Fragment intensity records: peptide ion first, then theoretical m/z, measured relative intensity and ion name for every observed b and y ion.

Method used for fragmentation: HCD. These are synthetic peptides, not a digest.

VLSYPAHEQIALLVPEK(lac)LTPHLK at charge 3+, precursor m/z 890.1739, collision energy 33
147.113 (8) <y1>; 213.160 (10) <b2>;
260.197 (4) <y2>; 300.192 (2) <b3>;
397.256 (4) <y3>; 454.782 (2) <y7++>;
494.309 (35) <y4>; 513.256 (4) <b9++>;
567.830 (31) <y9++>; 569.798 (10) <b10++>;
595.356 (9) <y5>; 605.317 (17) <b11++>;
617.364 (3) <y10++>; 661.859 (4) <b12++>;
708.440 (7) <y6>; 718.401 (2) <b13++>;
880.983 (8) <b16++>; 897.446 (4) <b8>;
908.556 (9) <y7>; 1019.588 (2) <y17++>;
1025.505 (11) <b9>; 1037.583 (5) <b18++>;
1037.599 (5) <y8>; 1134.652 (100) <y9>;
1136.633 (8) <b20++>; 1138.589 (11) <b10>;
1209.626 (34) <b11>; 1233.720 (12) <y10>;
1322.710 (36) <b12>; 1346.804 (4) <y11>;
1435.794 (14) <b13>; 1459.888 (3) <y12>;
1534.863 (10) <b14>

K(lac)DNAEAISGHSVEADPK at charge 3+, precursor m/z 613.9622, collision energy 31
147.113 (25) <y1>; 244.166 (100) <y2>;
280.140 (1) <y5++>; 316.150 (11) <b2>;
359.193 (3) <y3>; 407.701 (1) <b7++>;
430.193 (8) <b3>; 430.230 (1) <y4>;
441.719 (1) <y8++>; 451.217 (1) <b8++>;
470.230 (1) <y9++>; 501.230 (6) <b4>;
513.746 (3) <y10++>; 548.257 (3) <b10++>;
570.288 (3) <y11++>; 591.773 (4) <b11++>;
630.273 (3) <b5>; 641.307 (1) <b12++>;
658.341 (1) <y6>; 701.310 (4) <b6>;
705.847 (2) <y14++>; 741.347 (1) <b14++>;
745.373 (5) <y7>; 762.868 (2) <y15++>;
798.860 (1) <b15++>; 814.394 (1) <b7>;
820.382 (2) <y16++>; 882.432 (2) <y8>;
901.426 (1) <b8>; 939.453 (3) <y9>;
1026.485 (5) <y10>; 1095.506 (1) <b10>;
1139.569 (2) <y11>; 1210.606 (2) <y12>

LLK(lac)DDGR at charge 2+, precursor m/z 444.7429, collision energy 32
175.119 (4) <y1>; 227.175 (20) <b2>;
232.140 (26) <y2>; 331.659 (15) <y5++>;
347.167 (14) <y3>; 388.201 (31) <y6++>;
427.292 (5) <b3>; 462.194 (41) <y4>;
542.318 (1) <b4>; 657.345 (1) <b5>;
662.310 (100) <y5>; 775.394 (30) <y6>

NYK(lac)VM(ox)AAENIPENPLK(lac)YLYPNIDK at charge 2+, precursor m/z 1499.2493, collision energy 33
147.113 (3) <y1>; 262.140 (8) <y2>;
278.114 (2) <b2>; 375.224 (8) <y3>;
478.230 (66) <b3>; 489.267 (7) <y4>;
577.298 (15) <b4>; 586.320 (100) <y5>;
724.333 (6) <b5>; 749.383 (38) <y6>;
795.371 (8) <b6>; 862.467 (17) <y7>;
866.408 (7) <b7>; 995.450 (4) <b8>;
1025.530 (22) <y8>; 1109.493 (7) <b9>;
1222.577 (12) <b10>; 1225.646 (7) <y9>;
1435.783 (8) <y11>; 1775.921 (26) <y14>

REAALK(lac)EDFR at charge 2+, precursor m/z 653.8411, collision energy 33
175.119 (18) <y1>; 286.151 (2) <b2>;
322.187 (100) <y2>; 357.188 (1) <b3>;
428.225 (1) <b4>; 437.214 (2) <y3>;
541.309 (5) <b5>; 566.257 (1) <y4>;
741.425 (4) <b6>; 766.373 (2) <y5>;
870.468 (6) <b7>; 950.494 (2) <y7>;
985.495 (81) <b8>; 1021.531 (5) <y8>;
1132.563 (3) <b9>; 1150.574 (7) <y9>

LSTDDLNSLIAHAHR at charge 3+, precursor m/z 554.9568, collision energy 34
175.119 (41) <y1>; 201.123 (39) <b2>;
260.641 (6) <y4++>; 296.159 (6) <y5++>;
312.178 (21) <y2>; 352.701 (7) <y6++>;
383.215 (38) <y3>; 409.243 (5) <y7++>;
417.198 (3) <b4>; 452.759 (9) <y8++>;
509.781 (18) <y9++>; 520.274 (48) <y4>;
532.225 (6) <b5>; 566.323 (21) <y10++>;
591.311 (100) <y5>; 623.836 (18) <y11++>;
681.350 (21) <y12++>; 704.395 (75) <y6>;
731.873 (21) <y13++>; 759.352 (3) <b7>;
775.390 (26) <y14++>; 817.479 (35) <y7>;
904.511 (45) <y8>; 1018.554 (50) <y9>;
1131.638 (5) <y10>; 1246.665 (4) <y11>;
1361.692 (3) <y12>

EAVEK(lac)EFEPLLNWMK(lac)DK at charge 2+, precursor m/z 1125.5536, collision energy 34
147.113 (38) <y1>; 201.087 (100) <b2>;
262.140 (33) <y2>; 300.155 (42) <b3>;
429.198 (30) <b4>; 462.256 (60) <y3>;
593.296 (48) <y4>; 629.314 (25) <b5>;
779.376 (40) <y5>; 1216.639 (39) <y9>

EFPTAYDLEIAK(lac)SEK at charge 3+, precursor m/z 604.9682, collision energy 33
147.113 (43) <y1>; 276.155 (14) <y2>;
277.118 (21) <b2>; 317.674 (10) <y5++>;
363.187 (53) <y3>; 546.256 (12) <b5>;
563.304 (45) <y4>; 634.341 (100) <y5>;
747.425 (91) <y6>; 876.467 (51) <y7>;
989.551 (15) <y8>; 1104.578 (12) <y9>;
1267.642 (9) <y10>

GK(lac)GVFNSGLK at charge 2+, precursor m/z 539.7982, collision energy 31
147.113 (12) <y1>; 258.145 (38) <b2>;
260.197 (2) <y2>; 315.166 (22) <b3>;
317.218 (6) <y3>; 404.250 (15) <y4>;
511.287 (6) <y9++>; 518.293 (11) <y5>;
665.362 (33) <y6>; 675.346 (2) <b6>;
764.430 (8) <y7>; 821.452 (100) <y8>

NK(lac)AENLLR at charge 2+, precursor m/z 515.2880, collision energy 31
175.119 (17) <y1>; 288.203 (9) <y2>;
315.166 (48) <b2>; 358.208 (1) <y6++>;
386.203 (8) <b3>; 401.287 (4) <y3>;
458.267 (8) <y7++>; 515.246 (2) <b4>;
515.330 (28) <y4>; 644.373 (33) <y5>;
715.410 (100) <y6>; 742.373 (1) <b6>;
915.526 (5) <y7>

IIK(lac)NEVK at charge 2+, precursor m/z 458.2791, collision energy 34
147.113 (20) <y1>; 227.175 (12) <b2>;
246.181 (17) <y2>; 345.195 (1) <y5++>;
375.224 (8) <y3>; 401.737 (8) <y6++>;
427.292 (4) <b3>; 489.267 (27) <y4>;
541.334 (2) <b4>; 670.377 (2) <b5>;
689.383 (100) <y5>; 802.467 (59) <y6>